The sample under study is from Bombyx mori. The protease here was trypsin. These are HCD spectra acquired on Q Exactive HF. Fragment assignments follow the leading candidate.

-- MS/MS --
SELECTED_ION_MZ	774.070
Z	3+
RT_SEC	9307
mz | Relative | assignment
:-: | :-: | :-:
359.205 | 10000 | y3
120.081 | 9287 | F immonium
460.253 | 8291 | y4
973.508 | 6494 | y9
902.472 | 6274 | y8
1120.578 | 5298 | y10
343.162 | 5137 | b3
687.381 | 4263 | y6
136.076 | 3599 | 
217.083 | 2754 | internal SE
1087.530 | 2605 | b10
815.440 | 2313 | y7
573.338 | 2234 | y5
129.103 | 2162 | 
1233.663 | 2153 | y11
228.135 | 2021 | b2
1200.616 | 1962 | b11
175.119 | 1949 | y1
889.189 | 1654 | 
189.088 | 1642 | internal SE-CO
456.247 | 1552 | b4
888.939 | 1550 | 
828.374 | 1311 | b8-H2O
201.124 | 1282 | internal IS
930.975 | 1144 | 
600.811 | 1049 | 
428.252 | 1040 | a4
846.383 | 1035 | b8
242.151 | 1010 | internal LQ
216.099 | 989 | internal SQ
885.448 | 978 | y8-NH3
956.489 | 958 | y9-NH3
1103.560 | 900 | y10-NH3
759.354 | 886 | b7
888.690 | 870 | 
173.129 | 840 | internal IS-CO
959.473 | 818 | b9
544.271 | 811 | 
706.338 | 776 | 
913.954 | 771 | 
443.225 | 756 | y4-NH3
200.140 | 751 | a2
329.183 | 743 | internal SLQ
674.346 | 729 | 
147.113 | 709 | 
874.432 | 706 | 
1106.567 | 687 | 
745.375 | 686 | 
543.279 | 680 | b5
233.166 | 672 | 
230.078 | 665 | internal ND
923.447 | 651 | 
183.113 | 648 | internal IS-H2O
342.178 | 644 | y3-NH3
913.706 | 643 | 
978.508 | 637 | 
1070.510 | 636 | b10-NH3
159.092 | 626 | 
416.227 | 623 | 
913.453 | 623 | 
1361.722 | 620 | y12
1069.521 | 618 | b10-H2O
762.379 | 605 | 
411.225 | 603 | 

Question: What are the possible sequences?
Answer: INDISSESLQLFASQNITPSR (confident, 99%)

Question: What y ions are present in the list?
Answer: y1, y3, y4, y5, y6, y7, y8, y9, y10, y11 and y12.

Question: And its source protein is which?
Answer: Ubiquinol-cytochrome c reductase core protein II (100127121, Q2F640), residues 189 to 209.

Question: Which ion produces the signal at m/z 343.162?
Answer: m/z 343.162 is b3: the first 3 residues (IND), charge 1+.